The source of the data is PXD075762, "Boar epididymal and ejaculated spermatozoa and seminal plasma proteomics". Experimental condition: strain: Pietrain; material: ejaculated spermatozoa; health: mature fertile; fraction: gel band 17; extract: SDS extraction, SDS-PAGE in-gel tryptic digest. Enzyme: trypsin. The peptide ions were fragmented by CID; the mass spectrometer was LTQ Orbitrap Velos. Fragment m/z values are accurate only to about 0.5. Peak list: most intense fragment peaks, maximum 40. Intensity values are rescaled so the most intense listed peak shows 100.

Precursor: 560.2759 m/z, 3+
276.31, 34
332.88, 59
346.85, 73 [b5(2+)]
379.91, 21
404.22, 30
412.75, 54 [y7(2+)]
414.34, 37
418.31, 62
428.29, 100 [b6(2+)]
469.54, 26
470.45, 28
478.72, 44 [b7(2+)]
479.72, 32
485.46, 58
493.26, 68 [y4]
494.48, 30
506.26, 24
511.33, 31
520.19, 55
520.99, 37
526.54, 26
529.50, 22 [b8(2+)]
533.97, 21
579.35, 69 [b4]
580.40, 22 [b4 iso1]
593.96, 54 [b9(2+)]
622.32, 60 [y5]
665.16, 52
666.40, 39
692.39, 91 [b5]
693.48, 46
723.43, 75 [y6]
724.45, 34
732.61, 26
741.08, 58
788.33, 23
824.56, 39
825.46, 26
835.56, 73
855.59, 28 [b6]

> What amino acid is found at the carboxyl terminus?
R, that is, arginine.

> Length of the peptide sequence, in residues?
The peptide has 13 residues.

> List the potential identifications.
  HRWVIYTTEM(ox)NGR 0.99

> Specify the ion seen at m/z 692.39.
m/z 692.39 = b5; the first 5 residues (HRWVI), charge 1+.

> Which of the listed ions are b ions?
b4, b5, b6, b7, b8 and b9.

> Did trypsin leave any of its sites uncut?
1 altogether: after R2.

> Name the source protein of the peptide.
NADH dehydrogenase [ubiquinone] 1 alpha subcomplex subunit 12 (NDUFA12, A0A8D1CP28), residues 59 to 71; it is shared, with other genes numbering 2.